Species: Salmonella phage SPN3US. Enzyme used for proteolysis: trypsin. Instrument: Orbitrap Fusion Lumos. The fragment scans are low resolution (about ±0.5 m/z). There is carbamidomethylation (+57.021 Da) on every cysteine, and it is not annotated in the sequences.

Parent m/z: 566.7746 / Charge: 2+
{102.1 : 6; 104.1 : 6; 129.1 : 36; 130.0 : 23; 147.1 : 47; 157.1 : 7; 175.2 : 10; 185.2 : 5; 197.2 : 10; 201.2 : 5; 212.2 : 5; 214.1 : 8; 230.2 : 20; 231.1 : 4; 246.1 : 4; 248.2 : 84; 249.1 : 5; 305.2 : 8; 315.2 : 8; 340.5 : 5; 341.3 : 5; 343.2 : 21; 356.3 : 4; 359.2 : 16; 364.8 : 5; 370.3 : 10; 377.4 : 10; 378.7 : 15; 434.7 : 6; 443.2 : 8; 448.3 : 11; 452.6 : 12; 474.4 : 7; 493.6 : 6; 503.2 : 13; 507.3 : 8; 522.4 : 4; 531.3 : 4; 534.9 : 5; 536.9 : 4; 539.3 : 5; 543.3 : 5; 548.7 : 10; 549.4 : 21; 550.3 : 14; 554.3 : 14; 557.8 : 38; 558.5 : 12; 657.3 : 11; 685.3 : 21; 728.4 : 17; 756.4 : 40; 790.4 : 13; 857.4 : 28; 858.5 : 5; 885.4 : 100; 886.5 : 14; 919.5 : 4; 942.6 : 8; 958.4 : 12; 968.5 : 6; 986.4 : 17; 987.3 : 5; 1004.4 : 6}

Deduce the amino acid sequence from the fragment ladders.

Precursor m/z 566.7746 at 2+ works out to 1131.535 Da neutral mass.

y series, reading in from the C-terminus, initial value water plus a proton (19.018):
y1 147.1: +128.1 = K/Q
y2 248.2: +101.1 = T
y3 377.4: +129.2 = E
y4 448.3: +70.9 = A
y ion 790.4: +342.1 = possibly R + W
y ion 919.5: +129.1 = E
From: last y ion; to: whole peptide (MH+); difference: 213.0 = possibly G + R, or N + V

The b ladder begins at 1.007 (a proton) and is read from the N-terminus:
b2 214.1: +213.1 = possibly G + R, or N + V
b3 343.2: +129.1 = E
b5 554.3: +211.1 = possibly N + P
b6 685.3: +131.0 = M
b7 756.4: +71.1 = A
b8 885.4: +129.0 = E
b9 986.4: +101.0 = T
The last b ion falls 128.1 short of MH+ minus water, which corresponds to K/Q

Sequence with mass gaps: [213.1]E[211.1]MAET(K/Q).

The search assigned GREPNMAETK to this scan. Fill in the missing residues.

213.1: GR, 213.123 by calculation
211.1: PN, 211.096 by calculation
The whole peptide comes to 1131.534 Da, against 1131.535 measured.

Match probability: 0.99
Assigned peaks:
| m/z | ion |
|---|---|
| 147.1 | y1 |
| 248.2 | y2 |
| 377.4 | y3 |
| 448.3 | y4 |
| 790.4 | y7 |
| 919.5 | y8 |
| 214.1 | b2 |
| 343.2 | b3 |
| 554.3 | b5 |
| 685.3 | b6 |
| 756.4 | b7 |
| 378.7 | b7++ |
| 885.4 | b8 |
| 986.4 | b9 |
| 129.1 | y1-H2O |
| 230.2 | y2-H2O |
| 359.2 | y3-H2O |
| 197.2 | b2-NH3 |
| 968.5 | b9-H2O |
| 315.2 | a3 |
| 657.3 | a6 |
| 728.4 | a7 |
| 857.4 | a8 |
| 557.8 | precursor-H2O++ |
| 104.1 | immonium M |
| 886.5 | b8 M+1 |
| 987.3 | b9 M+1 |